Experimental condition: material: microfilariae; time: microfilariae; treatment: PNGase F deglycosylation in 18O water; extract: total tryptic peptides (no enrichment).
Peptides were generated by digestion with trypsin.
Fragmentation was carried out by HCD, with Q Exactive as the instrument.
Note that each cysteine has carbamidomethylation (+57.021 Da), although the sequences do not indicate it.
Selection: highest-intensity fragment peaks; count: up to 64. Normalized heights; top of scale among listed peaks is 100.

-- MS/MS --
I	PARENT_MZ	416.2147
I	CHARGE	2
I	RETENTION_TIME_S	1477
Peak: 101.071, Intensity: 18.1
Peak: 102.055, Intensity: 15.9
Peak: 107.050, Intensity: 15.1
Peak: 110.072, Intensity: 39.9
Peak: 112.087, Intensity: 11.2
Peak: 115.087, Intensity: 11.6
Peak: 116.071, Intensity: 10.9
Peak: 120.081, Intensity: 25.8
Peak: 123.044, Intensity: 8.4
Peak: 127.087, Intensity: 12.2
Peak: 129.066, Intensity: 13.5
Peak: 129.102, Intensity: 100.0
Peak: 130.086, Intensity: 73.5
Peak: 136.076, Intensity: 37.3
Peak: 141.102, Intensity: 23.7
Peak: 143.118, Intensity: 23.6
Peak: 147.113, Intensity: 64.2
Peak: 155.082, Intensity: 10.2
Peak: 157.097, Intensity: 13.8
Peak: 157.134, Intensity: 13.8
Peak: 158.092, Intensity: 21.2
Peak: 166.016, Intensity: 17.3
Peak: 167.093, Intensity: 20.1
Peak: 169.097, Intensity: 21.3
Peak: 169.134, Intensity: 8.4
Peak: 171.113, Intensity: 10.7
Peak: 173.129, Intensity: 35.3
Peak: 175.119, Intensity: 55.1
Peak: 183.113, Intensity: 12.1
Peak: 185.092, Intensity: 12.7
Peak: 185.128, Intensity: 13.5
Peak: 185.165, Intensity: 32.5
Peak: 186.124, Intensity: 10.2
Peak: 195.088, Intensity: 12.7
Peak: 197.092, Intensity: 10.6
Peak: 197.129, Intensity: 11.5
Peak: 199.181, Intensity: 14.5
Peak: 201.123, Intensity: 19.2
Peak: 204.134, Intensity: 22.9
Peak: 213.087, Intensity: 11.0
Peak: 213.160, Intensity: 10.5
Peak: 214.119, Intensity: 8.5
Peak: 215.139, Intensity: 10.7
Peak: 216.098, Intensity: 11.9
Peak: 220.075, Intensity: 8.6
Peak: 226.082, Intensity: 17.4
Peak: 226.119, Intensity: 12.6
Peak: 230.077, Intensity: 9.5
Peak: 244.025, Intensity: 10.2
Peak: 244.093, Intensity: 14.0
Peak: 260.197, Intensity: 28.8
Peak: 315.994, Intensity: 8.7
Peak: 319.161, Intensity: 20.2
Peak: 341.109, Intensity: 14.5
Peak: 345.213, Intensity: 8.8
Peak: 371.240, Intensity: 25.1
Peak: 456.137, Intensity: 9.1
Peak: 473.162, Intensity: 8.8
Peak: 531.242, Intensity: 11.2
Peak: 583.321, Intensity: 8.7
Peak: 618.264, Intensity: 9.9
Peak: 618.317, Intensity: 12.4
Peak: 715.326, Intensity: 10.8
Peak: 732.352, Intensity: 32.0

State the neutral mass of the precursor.
First m/z − 1.00728, then × 2: 830.415 Da.

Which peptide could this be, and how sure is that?
VNENDIK 95%

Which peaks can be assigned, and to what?
129.10: y1-H2O
130.09: y1-NH3
147.11: y1
732.35: y6
260.20: y2
102.06: E immonium
715.33: y6-NH3
197.09: b2-NH3
186.12: a2
473.16: internal NEND
214.12: b2

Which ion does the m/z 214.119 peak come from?
Identity of m/z 214.119: b2 - the first 2 residues (VN), charge 1+.